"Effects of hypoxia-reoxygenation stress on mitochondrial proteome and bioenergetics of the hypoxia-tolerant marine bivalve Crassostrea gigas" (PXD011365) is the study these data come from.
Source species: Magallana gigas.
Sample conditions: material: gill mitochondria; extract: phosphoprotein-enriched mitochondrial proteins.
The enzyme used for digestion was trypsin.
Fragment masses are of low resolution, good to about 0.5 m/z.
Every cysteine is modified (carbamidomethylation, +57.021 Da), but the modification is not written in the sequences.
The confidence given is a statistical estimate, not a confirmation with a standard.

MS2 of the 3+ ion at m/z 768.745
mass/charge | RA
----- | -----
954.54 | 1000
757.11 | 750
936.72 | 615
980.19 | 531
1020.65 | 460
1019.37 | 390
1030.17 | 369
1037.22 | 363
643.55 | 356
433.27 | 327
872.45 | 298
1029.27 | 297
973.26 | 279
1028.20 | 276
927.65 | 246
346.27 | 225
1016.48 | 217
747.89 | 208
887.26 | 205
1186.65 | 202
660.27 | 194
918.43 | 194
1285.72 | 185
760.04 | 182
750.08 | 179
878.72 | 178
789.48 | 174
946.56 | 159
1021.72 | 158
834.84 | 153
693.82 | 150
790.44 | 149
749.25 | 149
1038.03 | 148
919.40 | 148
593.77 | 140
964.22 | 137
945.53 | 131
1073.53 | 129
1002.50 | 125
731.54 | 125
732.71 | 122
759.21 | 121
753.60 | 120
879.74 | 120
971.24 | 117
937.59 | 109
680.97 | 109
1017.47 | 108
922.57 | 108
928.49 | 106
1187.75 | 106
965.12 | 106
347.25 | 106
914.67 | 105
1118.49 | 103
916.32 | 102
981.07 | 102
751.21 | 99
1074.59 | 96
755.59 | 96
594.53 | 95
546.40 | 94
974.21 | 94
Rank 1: VFLTAAQTLAGLVTEENLSNGR
Posterior probability: 99%
Next best: none close
Modifications: none | Molecular formula: C100H166N28O34 | Bonds covered: 16 of 21 | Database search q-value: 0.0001 | Precursor neutral mass: 2303.213 Da | Residues the ladder does not order: V1-L3, A6-Q7, T8-L9, G21-R22
Assignments: y3 (346.27) | y4 (433.27) | y5 (546.40) | b12++ (593.77) | b13++ (643.55) | y6 (660.27) | b14++ (693.82) | b7 (731.54) | y7 (789.48) | y17++ (887.26) | y8 (918.43) | y18++ (922.57) | b18-H2O++ or b9-H2O (927.65) | b18++ (936.72) | b9 (945.53) | b19-H2O++ (971.24) | y19++ (973.26) | b19++ (980.19) | b10 (1016.48) | b10 isotope (1017.47) | y9 (1019.37) | y20-H2O++ (1020.65) | b20-H2O++ (1028.20) | b20++ (1037.22) | b11 (1073.53) | b11 isotope (1074.59) | y10 (1118.49) | b12 (1186.65) | b12 isotope (1187.75) | b13 (1285.72)